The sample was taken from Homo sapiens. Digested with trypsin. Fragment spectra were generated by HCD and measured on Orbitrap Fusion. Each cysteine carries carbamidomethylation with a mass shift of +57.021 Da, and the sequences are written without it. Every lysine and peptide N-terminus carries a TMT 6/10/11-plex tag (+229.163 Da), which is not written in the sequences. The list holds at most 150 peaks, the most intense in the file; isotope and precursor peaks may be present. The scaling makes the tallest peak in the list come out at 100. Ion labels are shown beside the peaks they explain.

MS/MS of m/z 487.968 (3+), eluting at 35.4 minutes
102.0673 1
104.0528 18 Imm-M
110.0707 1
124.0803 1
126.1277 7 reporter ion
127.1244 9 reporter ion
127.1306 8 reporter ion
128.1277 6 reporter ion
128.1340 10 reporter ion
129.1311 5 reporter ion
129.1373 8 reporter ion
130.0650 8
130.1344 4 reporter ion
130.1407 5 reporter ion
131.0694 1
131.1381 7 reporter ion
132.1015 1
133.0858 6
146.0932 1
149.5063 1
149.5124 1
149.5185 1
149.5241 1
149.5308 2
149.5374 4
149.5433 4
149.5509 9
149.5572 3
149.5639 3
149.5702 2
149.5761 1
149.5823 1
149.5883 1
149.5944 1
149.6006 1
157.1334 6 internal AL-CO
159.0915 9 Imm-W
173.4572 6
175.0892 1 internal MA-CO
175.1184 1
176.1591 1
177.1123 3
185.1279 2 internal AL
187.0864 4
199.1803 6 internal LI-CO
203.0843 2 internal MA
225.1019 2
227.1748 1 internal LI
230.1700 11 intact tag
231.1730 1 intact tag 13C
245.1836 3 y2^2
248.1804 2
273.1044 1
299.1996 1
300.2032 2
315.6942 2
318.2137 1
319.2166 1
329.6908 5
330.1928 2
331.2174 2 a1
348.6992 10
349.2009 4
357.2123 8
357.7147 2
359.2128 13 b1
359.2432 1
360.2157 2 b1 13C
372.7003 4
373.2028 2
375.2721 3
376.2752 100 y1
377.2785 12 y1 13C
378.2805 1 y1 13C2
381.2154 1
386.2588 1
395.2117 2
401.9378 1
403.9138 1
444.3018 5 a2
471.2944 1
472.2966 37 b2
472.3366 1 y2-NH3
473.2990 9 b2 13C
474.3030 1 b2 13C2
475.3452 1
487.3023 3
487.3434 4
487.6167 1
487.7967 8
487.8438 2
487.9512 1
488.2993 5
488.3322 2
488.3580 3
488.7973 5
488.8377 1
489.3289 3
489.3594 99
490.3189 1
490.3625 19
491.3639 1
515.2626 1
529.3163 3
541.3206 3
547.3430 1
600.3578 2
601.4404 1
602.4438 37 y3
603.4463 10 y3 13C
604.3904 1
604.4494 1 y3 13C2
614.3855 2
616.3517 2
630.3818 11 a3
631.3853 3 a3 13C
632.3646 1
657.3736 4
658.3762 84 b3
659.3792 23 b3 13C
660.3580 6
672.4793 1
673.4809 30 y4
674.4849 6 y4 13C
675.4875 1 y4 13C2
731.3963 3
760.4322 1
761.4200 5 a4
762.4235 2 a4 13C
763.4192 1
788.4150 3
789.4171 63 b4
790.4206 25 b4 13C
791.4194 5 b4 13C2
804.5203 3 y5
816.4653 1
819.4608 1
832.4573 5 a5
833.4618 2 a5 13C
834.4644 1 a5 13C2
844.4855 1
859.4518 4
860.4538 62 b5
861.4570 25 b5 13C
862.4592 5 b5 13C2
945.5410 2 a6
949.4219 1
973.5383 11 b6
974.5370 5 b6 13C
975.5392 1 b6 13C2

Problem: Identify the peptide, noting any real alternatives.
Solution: ELWMALIK, probability 99%

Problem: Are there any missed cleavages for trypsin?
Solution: Count: 0.